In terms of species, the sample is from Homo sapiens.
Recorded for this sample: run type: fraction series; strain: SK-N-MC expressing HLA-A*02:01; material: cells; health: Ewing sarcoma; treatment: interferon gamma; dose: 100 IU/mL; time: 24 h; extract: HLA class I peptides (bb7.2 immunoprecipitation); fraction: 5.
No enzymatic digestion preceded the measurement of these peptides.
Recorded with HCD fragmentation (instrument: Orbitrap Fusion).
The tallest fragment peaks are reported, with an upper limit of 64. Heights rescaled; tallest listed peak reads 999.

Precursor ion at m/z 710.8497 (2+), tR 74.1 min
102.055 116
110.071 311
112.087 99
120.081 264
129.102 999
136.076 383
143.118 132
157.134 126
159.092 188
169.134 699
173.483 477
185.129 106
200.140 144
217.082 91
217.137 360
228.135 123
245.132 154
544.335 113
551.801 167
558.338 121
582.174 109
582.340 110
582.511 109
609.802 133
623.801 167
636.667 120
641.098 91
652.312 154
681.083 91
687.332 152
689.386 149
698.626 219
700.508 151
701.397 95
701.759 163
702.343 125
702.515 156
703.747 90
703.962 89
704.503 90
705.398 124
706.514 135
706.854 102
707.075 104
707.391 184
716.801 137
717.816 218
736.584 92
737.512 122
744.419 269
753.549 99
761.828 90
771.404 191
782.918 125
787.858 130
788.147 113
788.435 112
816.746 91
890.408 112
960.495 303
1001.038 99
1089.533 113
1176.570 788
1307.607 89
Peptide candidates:
#1 LMSESEWRNLGV	confident
Mods: none | Elemental formula: C61H97N17O20S | Theoretical neutral mass: 1419.6816 Da | Precursor mass error: +2.2 ppm | Share of listed intensity explained: 26% | Backbone bonds with an ion: 8 of 11 | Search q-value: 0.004 | Measured neutral mass: 1419.685 Da | Residues the ladder does not order: S5-E6, R8-L10
Peaks accounted for:
102.055 116 imm. E
110.071 311 ?
112.087 99 imm. R-NH3
120.081 264 ?
129.102 999 ?
136.076 383 ?
143.118 132 ?
157.134 126 ?
159.092 188 imm. W
169.134 699 ?
173.483 477 ?
185.129 106 ?
200.140 144 ?
217.082 91 ?
217.137 360 a2
228.135 123 ?
245.132 154 b2
544.335 113 ?
551.801 167 ?
558.338 121 y5
582.174 109 ?
582.340 110 ?
582.511 109 ?
609.802 133 ?
623.801 167 b10++
636.667 120 ?
641.098 91 ?
652.312 154 b11++
681.083 91 ?
687.332 152 ?
689.386 149 ?
698.626 219 ?
700.508 151 ?
701.397 95 ?
701.759 163 ?
702.343 125 parent-NH3++
702.515 156 ?
703.747 90 ?
703.962 89 ?
704.503 90 ?
705.398 124 ?
706.514 135 ?
706.854 102 ?
707.075 104 ?
707.391 184 ?
716.801 137 ?
717.816 218 ?
736.584 92 ?
737.512 122 ?
744.419 269 y6
753.549 99 ?
761.828 90 ?
771.404 191 ?
782.918 125 ?
787.858 130 ?
788.147 113 ?
788.435 112 ?
816.746 91 ?
890.408 112 ?
960.495 303 y8
1001.038 99 ?
1089.533 113 y9
1176.570 788 y10
1307.607 89 y11